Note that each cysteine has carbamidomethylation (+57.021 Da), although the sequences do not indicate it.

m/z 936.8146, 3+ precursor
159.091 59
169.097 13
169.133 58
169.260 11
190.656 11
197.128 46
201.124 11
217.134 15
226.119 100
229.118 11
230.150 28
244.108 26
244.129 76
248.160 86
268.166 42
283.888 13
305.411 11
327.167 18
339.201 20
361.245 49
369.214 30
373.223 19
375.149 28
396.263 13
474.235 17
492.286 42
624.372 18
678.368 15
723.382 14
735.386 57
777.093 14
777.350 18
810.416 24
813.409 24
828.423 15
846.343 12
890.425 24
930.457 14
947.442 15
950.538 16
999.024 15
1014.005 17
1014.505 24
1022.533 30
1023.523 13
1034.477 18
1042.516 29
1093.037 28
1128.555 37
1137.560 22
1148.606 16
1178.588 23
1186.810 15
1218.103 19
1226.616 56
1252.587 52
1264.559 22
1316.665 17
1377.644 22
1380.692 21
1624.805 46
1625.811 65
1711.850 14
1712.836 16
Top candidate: LDKPVATGPAFSPFKDDSSIGWMITK
Conf.: almost certain, 99%
Mods: none; Molecular formula: C129H198N30O38S; Monoisotopic mass: 2807.4204 Da; Precursor error: +0.6 ppm
What each peak is: 159.091 -> immonium W; 169.097 -> int(PA); 169.133 -> int(PV-CO); 197.128 -> int(PV); 201.124 -> a2; 226.119 -> int(GPA); 229.118 -> b2; 230.150 -> y2-H2O; 244.108 -> int(GW); 244.129 -> int(DK); 248.160 -> y2; 268.166 -> b5-H2O++; 327.167 -> int(ATGP); 339.201 -> b3-H2O; 361.245 -> y3; 369.214 -> int(PVAT); 373.223 -> int(PFK); 375.149 -> int(GWM); 396.263 -> int(KPVA); 492.286 -> y4; 624.372 -> b6; 678.368 -> y5; 735.386 -> y6; 950.538 -> b10; 1014.005 -> y18++; 1014.505 -> y18++ 13C; 1022.533 -> y9; 1042.516 -> y19++; 1093.037 -> y20++; 1128.555 -> y21++; 1137.560 -> y10; 1218.103 -> y23-NH3++; 1226.616 -> y23++; 1252.587 -> y11; 1380.692 -> y12; 1624.805 -> y14; 1625.811 -> y14 13C; 1711.850 -> y15

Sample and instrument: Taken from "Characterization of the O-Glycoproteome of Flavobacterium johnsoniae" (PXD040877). The analysed material came from Flavobacterium johnsoniae UW101. Recorded for this sample: strain: UW101; extract: SDS-PAGE gel bands, trypsin digest. Digestion enzyme: trypsin. The peptides were measured on Orbitrap Fusion Lumos.